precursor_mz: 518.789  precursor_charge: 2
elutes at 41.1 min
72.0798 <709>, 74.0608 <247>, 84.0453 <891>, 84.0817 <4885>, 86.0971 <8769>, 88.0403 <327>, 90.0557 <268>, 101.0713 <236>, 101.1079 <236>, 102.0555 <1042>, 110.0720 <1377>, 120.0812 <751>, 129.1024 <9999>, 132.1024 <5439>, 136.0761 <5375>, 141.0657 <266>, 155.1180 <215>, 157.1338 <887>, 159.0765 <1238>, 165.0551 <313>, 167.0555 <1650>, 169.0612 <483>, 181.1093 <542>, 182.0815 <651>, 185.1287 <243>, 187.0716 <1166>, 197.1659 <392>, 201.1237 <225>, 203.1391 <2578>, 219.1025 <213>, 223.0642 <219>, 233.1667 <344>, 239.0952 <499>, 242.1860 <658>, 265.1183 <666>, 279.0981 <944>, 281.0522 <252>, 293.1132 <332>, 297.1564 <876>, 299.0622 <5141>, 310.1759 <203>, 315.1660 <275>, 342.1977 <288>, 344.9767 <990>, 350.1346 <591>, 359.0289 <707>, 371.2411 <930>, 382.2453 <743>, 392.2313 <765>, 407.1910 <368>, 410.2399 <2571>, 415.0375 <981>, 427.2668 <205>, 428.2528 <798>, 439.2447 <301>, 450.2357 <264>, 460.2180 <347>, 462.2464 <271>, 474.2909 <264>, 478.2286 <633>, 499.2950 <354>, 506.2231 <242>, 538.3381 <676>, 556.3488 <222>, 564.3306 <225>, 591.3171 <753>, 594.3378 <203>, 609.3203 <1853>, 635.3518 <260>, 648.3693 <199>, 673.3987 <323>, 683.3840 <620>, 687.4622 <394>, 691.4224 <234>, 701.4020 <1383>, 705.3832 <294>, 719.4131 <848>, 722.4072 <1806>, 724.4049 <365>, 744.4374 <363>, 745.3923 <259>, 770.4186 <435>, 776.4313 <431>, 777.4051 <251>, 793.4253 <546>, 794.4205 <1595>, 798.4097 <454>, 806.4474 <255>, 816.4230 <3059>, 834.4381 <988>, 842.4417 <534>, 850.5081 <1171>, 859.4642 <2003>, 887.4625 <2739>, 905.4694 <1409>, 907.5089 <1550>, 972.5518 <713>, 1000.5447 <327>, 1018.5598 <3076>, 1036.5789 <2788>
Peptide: EGKIKYDAI (prob. 99%)
PTMs: none | Molecular formula: C47H77N11O15 | Monoisotopic mass: 1035.5601 Da | Cleavages seen: 8 of 8 | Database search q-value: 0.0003 | Species: Homo sapiens | Precursor neutral mass: 1035.563 Da
Peak identities:
* 132.1024 = y1+
* 203.1391 = y2+
* 609.3203 = y5+
* 722.4072 = y6+
* 850.5081 = y7+
* 907.5089 = y8+
* 187.0716 = b2+
* 315.1660 = b3+
* 428.2528 = b4+
* 556.3488 = b5+
* 719.4131 = b6+
* 834.4381 = b7+
* 905.4694 = b8+
* 185.1287 = y2-H2O+
* 591.3171 = y5-H2O+
* 705.3832 = y6-NH3+
* 169.0612 = b2-H2O+
* 297.1564 = b3-H2O+
* 410.2399 = b4-H2O+
* 538.3381 = b5-H2O+
* 701.4020 = b6-H2O+
* 816.4230 = b7-H2O+
* 887.4625 = b8-H2O+
* 102.0555 = a1+
* 159.0765 = a2+
* 806.4474 = a7+
* 242.1860 = KI internal
* 279.0981 = YD internal
* 350.1346 = YDA internal
* 407.1910 = KYD internal
* 478.2286 = KYDA internal
* 84.0453 = immonium E-H2O
* 84.0817 = immonium K-NH3
* 86.0971 = immonium L/I
* 88.0403 = immonium D
* 101.1079 = immonium K
* 136.0761 = immonium Y

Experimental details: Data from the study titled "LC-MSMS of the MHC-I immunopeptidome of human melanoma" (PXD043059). Species of origin: Homo sapiens. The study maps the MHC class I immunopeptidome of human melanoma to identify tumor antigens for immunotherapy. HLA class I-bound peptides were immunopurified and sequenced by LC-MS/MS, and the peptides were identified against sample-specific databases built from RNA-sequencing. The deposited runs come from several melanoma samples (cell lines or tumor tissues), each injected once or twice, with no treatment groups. Sample details: extract: MHC class I immunoprecipitated peptides. Enzyme: none (no digestion step). The mass spectrometer was orbitrap.